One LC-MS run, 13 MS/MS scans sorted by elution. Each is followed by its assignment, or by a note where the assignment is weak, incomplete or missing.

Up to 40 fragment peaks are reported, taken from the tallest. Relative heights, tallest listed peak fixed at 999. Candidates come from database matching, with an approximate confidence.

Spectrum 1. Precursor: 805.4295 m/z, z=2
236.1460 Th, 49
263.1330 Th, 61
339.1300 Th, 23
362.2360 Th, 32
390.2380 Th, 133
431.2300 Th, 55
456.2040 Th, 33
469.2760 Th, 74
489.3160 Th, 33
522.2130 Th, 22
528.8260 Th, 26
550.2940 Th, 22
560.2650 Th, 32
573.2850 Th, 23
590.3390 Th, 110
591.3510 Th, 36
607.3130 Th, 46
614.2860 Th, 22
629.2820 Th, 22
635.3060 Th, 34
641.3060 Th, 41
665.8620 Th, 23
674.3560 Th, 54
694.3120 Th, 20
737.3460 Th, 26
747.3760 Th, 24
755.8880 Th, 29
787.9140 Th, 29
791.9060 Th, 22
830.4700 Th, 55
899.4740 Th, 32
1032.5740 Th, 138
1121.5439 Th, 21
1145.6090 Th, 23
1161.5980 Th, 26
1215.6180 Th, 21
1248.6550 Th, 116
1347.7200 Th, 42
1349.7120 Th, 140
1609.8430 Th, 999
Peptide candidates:
- VYVSEGTGNITVN[+0.9840]KK (prob. 85%)
- VYVSEGTGN[+0.9840]ITVNKK (prob. 5%)
PTMs: deamidation on N13
Error: +5.3 ppm
Protein match: Small ribosomal subunit protein uS9 (rpsI, A0A1M6R974)
Protein positions: 17-31
Order not fixed by the main ion series: T7-T11, N13-K15
Matched peaks, taking the likeliest candidate: y3 (390.24); b4-18 (431.23); b5-18 (560.27); a6 (607.31); b6 (635.31); y13^2 (674.36); y14-17^2 (747.38); y14^2 (755.89); y10 (1032.57); b11 (1121.54); y11 (1161.60); y12 (1248.66); y13 (1347.72); p (1609.84)

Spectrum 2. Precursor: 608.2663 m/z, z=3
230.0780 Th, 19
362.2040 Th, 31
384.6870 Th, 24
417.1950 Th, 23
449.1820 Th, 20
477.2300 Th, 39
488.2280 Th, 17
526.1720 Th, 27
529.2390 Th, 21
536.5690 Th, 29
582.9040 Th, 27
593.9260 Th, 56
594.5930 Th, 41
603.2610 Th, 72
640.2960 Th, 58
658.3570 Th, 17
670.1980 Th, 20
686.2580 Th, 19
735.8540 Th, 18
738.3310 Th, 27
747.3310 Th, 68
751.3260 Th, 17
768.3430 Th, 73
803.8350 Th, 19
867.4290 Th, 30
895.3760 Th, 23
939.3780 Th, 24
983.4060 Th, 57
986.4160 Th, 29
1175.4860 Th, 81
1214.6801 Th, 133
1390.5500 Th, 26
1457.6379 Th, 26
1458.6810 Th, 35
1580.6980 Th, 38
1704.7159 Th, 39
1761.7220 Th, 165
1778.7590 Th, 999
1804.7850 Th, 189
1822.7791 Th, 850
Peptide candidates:
- TNDPFDKNVQYDSAGK and an aluminium ion in place of three protons (+23.958 Da), position not fixed by the fragments (prob. 40%)
- something unlisted (prob. 60%)
Matched peaks: y4 (362.20); y7^2 (384.69); y5 (477.23); y14^3 (536.57); y6 (640.30); y7-17 (751.33); y7 (768.34); y8 (867.43); y15-17 (1704.72); p (1822.78)

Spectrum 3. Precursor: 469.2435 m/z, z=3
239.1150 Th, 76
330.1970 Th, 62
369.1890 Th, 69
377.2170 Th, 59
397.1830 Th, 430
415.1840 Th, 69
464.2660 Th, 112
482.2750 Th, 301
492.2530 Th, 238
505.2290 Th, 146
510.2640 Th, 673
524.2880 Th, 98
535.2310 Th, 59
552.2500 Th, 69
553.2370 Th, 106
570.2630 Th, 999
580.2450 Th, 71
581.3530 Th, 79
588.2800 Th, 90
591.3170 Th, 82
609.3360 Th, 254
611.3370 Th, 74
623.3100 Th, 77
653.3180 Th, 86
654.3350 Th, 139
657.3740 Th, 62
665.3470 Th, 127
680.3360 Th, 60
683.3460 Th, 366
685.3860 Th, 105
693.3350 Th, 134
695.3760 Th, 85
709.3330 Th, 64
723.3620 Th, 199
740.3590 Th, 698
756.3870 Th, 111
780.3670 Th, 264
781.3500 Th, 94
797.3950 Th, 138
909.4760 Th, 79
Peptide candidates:
- HTSALVNIN[-17.0265]GSPGR (prob. 35%)
- something unlisted (prob. 65%)
Matched peaks: b2 (239.12); a4 (369.19); b4 (397.18); a5 (482.28); b5-18 (492.25); b5 (510.26); y6-18 (552.25); y6-17 (553.24); y6 (570.26); b6 (609.34); y7 (683.35); y8-17 (780.37); y8 (797.40)

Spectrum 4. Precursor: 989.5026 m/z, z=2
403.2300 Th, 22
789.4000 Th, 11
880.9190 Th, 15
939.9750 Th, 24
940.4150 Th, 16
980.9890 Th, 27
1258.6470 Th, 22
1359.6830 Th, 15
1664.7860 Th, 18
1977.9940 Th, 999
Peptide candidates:
- VPYSTATGYTSK[+57.0215]YVNAAK (prob. 35%)
- something unlisted (prob. 65%)
Matched peaks: y4 (403.23); b16^2 (880.92); y17^2 (939.98); p-17^2 (980.99); y11 (1258.65); y12 (1359.68); p (1977.99)

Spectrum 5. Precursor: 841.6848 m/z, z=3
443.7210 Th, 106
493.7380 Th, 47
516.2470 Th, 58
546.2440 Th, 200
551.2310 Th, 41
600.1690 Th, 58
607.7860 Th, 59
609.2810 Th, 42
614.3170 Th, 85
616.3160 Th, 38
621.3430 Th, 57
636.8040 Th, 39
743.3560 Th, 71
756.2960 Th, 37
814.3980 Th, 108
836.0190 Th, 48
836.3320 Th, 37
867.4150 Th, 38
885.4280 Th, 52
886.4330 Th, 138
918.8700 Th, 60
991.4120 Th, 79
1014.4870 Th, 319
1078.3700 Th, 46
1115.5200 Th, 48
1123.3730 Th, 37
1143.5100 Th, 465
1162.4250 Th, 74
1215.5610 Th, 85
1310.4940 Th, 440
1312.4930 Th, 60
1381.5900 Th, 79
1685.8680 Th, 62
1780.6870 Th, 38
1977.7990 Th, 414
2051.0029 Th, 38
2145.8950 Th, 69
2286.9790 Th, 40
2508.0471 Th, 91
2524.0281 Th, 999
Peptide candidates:
- GAEKEVEAAEEAPAAEAEAAPATEE plus an iron(III) ion in place of three protons (+52.911 Da), site not determined (prob. 40%)
- something unlisted (prob. 60%)
Matched peaks: y5 (546.24); b12^2 (607.79); b6 (614.32); b7 (743.36); b8 (814.40); p-17^3 (836.02); b9-18 (867.42); b9 (885.43); b10 (1014.49); a11 (1115.52); y11-18 (1123.37); b11 (1143.51); y18 (1780.69); b20 (1977.80); b22 (2145.90)

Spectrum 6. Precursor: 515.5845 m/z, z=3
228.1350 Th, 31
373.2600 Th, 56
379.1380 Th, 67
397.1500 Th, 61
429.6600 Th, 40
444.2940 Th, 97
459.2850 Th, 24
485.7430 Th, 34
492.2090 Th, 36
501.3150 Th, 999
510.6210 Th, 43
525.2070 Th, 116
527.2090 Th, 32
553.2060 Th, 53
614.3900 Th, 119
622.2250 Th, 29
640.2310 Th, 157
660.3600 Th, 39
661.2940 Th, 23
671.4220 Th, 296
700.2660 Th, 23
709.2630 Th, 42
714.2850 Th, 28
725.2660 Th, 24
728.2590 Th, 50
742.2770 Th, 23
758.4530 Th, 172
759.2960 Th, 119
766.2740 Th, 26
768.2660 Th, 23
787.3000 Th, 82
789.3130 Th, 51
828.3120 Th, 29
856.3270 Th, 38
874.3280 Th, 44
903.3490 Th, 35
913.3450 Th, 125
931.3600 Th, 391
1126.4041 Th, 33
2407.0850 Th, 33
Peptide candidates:
- SDH[+57.0215]QDFSGIGAVVR (prob. 55%)
- [+57.0215]-SDHQDFSGIGAVVR (prob. 15%)
- something unlisted (prob. 30%)
Matched peaks, taking the likeliest candidate: internal GIG (228.14); y3 (373.26); b3-18 (379.14); b3 (397.15); y4 (444.29); y5 (501.32); b4 (525.21); y6 (614.39); b5-18 (622.23); b5 (640.23); y7 (671.42); y8 (758.45); b6 (787.30); b7-18 (856.33); b7 (874.33); b8-18 (913.35); b8 (931.36)

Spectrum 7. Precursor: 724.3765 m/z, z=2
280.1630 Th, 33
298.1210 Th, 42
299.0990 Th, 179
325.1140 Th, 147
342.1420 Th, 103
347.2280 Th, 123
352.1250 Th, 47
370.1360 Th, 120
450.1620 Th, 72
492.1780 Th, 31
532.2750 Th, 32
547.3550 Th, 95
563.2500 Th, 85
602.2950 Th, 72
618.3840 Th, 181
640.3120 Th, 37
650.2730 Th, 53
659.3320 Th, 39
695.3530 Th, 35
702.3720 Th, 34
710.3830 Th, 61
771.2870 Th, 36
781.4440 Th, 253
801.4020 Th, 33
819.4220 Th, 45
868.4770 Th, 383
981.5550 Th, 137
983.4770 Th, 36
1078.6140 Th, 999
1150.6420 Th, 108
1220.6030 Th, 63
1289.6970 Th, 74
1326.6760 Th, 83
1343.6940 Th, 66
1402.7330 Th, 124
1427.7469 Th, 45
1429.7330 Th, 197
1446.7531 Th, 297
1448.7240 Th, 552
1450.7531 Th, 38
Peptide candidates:
- SN[-17.0265]NAPISYATVSIK (prob. 25%)
- SN[-17.0265]NAPISYATVSLK (prob. 25%)
- SNN[-17.0265]APISYATVSIK (prob. 25%)
- something unlisted (prob. 25%)
Matched peaks, taking the likeliest candidate: b3 (299.10); a4 (342.14); y3 (347.23); b4-18 (352.13); b4 (370.14); b5-17 (450.16); internal PISYA (532.28); b6-17 (563.25); y6 (618.38); b7-17 (650.27); y7 (781.44); y8 (868.48); y9 (981.56); y10 (1078.61); y13-17 (1343.69)

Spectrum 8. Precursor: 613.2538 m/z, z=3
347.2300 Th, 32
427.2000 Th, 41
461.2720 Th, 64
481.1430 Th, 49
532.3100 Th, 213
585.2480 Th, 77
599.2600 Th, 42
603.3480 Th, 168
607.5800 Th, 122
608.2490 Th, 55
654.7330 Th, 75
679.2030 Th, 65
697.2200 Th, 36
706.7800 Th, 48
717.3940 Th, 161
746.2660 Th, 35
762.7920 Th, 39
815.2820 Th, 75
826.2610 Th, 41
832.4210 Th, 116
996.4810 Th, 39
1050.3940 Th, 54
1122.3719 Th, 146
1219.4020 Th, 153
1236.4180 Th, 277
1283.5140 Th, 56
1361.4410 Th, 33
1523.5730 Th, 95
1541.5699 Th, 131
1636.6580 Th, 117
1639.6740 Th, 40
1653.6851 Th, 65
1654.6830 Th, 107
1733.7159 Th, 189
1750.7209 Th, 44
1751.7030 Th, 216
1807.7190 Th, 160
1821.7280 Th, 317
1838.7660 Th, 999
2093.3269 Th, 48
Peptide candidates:
- SPIEESFYDNAANLSK and an iron(III) ion in place of three protons (+52.911 Da), position not fixed by the fragments (prob. 90%)
Protein match: Outer membrane receptor proteins, mostly Fe transport (SAMN05444388_101690, A0A1M5H4G5)
Protein positions: 655-670
Matched peaks: y3 (347.23); y4 (461.27); y5 (532.31); y6 (603.35); p-17^3 (607.58); y7 (717.39); y8 (832.42); y13-17 (1523.57); y14-17 (1636.66); y14 (1653.69); y14 iso1 (1654.68); y15-17 (1733.72); y15 (1750.72)

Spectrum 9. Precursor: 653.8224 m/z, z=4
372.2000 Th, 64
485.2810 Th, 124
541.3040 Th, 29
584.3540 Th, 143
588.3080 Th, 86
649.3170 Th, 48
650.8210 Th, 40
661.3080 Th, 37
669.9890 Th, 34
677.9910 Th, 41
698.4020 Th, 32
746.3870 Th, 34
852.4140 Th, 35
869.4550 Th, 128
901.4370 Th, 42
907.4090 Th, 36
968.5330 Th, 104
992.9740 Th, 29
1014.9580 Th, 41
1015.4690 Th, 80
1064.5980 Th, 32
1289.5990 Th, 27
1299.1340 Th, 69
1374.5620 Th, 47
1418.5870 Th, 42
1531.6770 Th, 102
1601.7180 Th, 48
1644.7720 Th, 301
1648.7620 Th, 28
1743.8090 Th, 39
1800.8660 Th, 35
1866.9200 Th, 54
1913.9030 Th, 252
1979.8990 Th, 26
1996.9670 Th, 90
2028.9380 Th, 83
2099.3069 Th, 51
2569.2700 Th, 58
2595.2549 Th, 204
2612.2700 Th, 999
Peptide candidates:
- RNTLVNGGGVILEGVYADGTPNTTR + a calcium ion in place of two protons (+37.947 Da) (site open) (prob. 40%)
- something unlisted (prob. 60%)
Matched peaks: b3 (372.20); b4 (485.28); b11^2 (541.30); b5 (584.35); y5 (588.31); p-18^4 (649.32); b6 (698.40); y7 (746.39); b9 (869.46); b10 (968.53); y20^2 (1014.96); b11-17 (1064.60); y13 (1418.59); y14 (1531.68); y15 (1644.77); y16 (1743.81); y17 (1800.87); b18 (1866.92); y20 (2028.94); p (2612.27)

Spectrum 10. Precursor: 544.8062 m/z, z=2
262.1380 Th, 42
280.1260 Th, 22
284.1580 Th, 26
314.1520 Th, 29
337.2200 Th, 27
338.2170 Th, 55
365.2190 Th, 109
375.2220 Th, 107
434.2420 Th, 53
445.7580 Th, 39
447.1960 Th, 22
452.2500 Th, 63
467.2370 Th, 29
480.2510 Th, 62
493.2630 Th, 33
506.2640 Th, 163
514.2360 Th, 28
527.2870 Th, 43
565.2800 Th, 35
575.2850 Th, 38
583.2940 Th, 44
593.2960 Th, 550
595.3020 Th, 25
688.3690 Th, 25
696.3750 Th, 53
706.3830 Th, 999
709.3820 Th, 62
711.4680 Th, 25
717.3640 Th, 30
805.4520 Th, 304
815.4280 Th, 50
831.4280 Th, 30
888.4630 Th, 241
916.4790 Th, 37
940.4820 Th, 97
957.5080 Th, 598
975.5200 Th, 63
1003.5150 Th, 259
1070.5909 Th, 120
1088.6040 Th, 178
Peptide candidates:
- LST[-18.0106]VISMIDK (prob. 50%)
- LS[-18.0106]TVISMIDK (prob. 40%)
Protein match: Small ribosomal subunit protein bS20 (rpsT, A5FA35)
Protein positions: 48-57
Matched peaks, taking the likeliest candidate: y2 (262.14); b3 (284.16); b4-18 (365.22); y3 (375.22); y4 (506.26); y5-18 (575.29); y5 (593.30); y6-18 (688.37); b7-18 (696.38); y6 (706.38); y7 (805.45); y9-18 (957.51); y9 (975.52); p (1088.60)

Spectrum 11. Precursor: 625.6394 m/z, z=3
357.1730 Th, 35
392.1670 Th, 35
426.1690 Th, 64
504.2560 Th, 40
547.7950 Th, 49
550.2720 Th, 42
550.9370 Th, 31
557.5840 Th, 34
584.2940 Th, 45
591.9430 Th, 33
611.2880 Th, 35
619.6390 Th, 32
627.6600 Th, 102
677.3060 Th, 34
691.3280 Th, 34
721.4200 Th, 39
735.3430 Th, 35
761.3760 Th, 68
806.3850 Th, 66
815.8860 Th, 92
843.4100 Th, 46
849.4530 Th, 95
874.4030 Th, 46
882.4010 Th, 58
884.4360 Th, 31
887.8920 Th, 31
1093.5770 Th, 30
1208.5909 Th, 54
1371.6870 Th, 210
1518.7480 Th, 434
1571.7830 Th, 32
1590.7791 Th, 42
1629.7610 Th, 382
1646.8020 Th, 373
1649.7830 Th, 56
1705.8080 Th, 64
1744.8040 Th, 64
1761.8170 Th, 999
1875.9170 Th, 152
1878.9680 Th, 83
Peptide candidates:
- IDQFYDMIEK[+57.0215]EMKK (prob. 40%)
- IDQFYDMIEKEMK[+57.0215]K (prob. 20%)
- something unlisted (prob. 40%)
Matched peaks, taking the likeliest candidate: b3 (357.17); internal FYD (426.17); p-18^3 (619.64); b11^2 (735.34); y6 (849.45); y8 (1093.58); y9 (1208.59); y10 (1371.69); y11 (1518.75); y12-17 (1629.76); y12 (1646.80); y13-17 (1744.80); y13 (1761.82)

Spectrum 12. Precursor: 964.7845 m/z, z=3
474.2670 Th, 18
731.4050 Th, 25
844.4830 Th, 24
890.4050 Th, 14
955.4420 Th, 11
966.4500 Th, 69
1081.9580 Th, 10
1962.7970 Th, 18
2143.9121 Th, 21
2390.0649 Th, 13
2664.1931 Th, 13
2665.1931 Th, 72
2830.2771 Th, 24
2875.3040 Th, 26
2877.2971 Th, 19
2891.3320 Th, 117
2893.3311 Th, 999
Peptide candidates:
- NIPDADPESGLGSNVGSQGLSIGSLPTTR with an iron(III) ion in place of three protons (+52.911 Da) (unlocalised) (prob. 40%)
- something unlisted (prob. 60%)
Matched peaks: y4 (474.27); y7 (731.41); y8 (844.48); b22-18 (2143.91); y27 (2665.19)

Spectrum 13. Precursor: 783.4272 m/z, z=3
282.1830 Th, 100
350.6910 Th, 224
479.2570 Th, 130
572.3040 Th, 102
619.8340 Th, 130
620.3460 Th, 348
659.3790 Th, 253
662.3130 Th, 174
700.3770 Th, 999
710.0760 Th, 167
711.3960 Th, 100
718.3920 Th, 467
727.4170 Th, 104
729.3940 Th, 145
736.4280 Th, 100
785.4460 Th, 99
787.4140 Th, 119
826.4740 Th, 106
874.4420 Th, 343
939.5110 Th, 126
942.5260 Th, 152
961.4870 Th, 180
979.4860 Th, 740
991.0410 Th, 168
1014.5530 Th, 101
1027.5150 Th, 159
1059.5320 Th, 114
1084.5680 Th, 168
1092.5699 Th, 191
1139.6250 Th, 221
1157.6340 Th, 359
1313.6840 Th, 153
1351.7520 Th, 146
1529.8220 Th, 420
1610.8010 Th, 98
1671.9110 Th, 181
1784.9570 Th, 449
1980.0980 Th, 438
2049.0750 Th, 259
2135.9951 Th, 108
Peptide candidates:
- IVSPVYTNPIATISSSW[+15.9949]LDIR (prob. 35%)
- something unlisted (prob. 65%)
Matched peaks: b3-18 (282.18); y5-18^2 (350.69); b6 (659.38); y5-18 (700.38); y5 (718.39); y13-17^2 (729.39); y6-18 (787.41); y7-18 (874.44); y8 (979.49); y9 (1092.57); y18 (2049.08)

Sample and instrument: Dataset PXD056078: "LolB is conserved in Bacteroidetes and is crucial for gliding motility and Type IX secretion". The biological source of the sample is Flavobacterium johnsoniae. Protease used: trypsin. Which instrument? timsTOF Pro.